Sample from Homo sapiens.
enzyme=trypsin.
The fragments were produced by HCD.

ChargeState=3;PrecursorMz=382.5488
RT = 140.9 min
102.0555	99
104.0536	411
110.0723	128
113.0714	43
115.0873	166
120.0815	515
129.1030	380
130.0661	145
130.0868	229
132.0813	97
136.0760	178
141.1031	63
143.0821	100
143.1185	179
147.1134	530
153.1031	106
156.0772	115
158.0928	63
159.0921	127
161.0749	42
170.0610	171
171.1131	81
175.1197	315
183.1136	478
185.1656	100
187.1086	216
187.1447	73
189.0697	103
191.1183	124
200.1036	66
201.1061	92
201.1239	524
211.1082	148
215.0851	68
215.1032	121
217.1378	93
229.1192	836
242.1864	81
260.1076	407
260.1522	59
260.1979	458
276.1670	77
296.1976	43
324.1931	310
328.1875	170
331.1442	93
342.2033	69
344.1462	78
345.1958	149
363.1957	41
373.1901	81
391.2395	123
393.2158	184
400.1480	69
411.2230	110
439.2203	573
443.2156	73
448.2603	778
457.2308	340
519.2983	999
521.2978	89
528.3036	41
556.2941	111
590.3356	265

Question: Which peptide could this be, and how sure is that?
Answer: EVLDVAAGMIK
Reliability: confident, 99%
Alternatives: nothing close

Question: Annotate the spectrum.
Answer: {"519.2983": "y(5)", "229.1192": "b(2)", "448.2603": "y(4)", "439.2203": "b(4)-H2O", "147.1134": "y(1)", "201.1239": "a(2)", "260.1979": "y(2)", "104.0536": "immonium M", "260.1076": "internal AGM", "129.1030": "y(1)-H2O", "457.2308": "b(4)", "324.1931": "b(3)-H2O", "590.3356": "y(6)", "130.0868": "y(1)-NH3", "187.1086": "internal DV-CO", "143.1185": "internal VA-CO", "328.1875": "internal VLD", "115.0873": "internal AA-CO", "211.1082": "b(2)-H2O", "391.2395": "y(3)", "215.1032": "internal DV", "556.2941": "b(5)", "189.0697": "internal GM", "143.0821": "internal AA", "102.0555": "a(1)", "331.1442": "internal AAGM", "171.1131": "internal VA", "373.1901": "internal AGMI", "242.1864": "y(2)-H2O", "342.2033": "b(3)", "200.1036": "internal AAG", "260.1522": "y(5)(2+)", "161.0749": "internal GM-CO", "528.3036": "a(5)"}